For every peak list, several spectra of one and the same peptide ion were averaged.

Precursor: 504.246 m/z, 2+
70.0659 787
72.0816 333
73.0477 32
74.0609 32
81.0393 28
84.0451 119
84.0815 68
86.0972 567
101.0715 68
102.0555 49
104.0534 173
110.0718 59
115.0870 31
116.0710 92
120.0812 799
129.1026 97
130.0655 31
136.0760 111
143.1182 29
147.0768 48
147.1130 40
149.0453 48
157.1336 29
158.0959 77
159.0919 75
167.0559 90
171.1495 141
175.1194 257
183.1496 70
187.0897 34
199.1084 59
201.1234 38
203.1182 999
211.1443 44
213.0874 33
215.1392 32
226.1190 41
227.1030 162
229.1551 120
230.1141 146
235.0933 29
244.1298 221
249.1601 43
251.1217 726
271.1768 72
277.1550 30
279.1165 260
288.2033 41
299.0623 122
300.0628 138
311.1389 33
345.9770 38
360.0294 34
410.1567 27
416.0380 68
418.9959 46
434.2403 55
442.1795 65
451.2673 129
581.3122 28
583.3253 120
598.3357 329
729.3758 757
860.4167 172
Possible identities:
* FMMFYIR	secure
Mods: none
Molecular formula: C49H70N10O9S2
Calculated mass: 1006.4769 Da
Explained intensity: 48%
Bonds covered: 6 of 6
Protein's organism: Escherichia coli
Order taken from the database: none
Annotation:
86.0972 → imm(L/I)
104.0534 → imm(M)
120.0812 → imm(F)
136.0760 → imm(Y)
175.1194 → y1
249.1601 → int YI-CO
251.1217 → a2
271.1768 → y2-NH3
277.1550 → int YI
279.1165 → b2
288.2033 → y2
311.1389 → int FY
410.1567 → b3
434.2403 → y3-NH3
442.1795 → int MFY
451.2673 → y3
581.3122 → y4-NH3
598.3357 → y4
729.3758 → y5
860.4167 → y6

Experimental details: Organism(s): Escherichia coli. Fragment ions were generated by HCD.